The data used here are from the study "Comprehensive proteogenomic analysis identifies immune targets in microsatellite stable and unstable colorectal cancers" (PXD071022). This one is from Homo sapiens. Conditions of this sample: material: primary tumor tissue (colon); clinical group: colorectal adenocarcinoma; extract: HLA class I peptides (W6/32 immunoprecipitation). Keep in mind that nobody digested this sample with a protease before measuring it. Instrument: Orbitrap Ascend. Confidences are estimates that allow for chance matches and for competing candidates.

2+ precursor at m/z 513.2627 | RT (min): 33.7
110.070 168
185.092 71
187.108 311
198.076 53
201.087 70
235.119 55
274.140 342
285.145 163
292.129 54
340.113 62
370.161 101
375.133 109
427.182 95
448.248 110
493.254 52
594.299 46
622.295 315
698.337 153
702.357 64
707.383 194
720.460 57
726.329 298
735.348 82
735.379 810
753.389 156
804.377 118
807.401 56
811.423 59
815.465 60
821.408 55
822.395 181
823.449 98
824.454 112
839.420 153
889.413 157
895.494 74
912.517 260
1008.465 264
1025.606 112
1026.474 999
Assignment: HPEQPHLPA
Match probability: 90%
PTMs: none
Molecular formula: C46H68N14O13
Precursor error: +1.8 ppm
Bond coverage: 3 of 8
Protein's organism: Homo sapiens
Peaks accounted for:
y(2): 187.108
b(2): 235.119
b(6): 726.329
b(7): 839.420
b(7)-H2O: 821.408
b(7)-NH3: 822.395
a(6): 698.337
a(7): 811.423
imm. H: 110.070